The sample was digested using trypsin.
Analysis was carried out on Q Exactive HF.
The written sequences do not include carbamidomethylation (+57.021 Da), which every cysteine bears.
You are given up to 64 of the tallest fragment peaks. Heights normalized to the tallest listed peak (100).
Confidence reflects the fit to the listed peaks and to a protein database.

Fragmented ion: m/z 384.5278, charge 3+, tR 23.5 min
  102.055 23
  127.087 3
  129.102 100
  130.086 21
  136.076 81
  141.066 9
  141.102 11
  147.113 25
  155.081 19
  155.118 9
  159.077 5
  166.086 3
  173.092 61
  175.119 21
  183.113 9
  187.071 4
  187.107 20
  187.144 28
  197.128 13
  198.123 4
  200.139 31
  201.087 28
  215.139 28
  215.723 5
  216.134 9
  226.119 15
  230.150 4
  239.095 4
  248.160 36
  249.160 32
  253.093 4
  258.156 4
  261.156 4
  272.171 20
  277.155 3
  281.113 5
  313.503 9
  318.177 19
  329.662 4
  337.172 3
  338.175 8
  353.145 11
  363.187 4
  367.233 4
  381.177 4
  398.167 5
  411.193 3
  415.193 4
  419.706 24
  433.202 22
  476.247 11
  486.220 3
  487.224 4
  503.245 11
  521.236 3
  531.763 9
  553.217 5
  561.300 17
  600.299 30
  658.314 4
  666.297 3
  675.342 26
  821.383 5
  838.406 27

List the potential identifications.
AEIYNKDGNK - 99%

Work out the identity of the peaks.
129.102: y1-H2O
136.076: Y immonium
173.092: a2
249.160: internal IY-CO
201.087: b2
838.406: y7
675.342: y6
147.113: y1
419.706: y7²⁺
102.055: E immonium
433.202: y4
130.086: y1-NH3
318.177: y3
561.300: y5
476.247: y8²⁺
531.763: y9-H2O²⁺
338.175: y6²⁺
821.383: y7-NH3
261.156: y2
658.314: y6-NH3
415.193: y4-H2O
329.662: y6-NH3²⁺
521.236: internal YNKD
411.193: y7-NH3²⁺
277.155: internal IY

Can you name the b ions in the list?
b2.

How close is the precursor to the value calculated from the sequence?
The computed m/z is 384.5279; the error is therefore -0.2 ppm.

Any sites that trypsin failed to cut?
missed=1; after K6.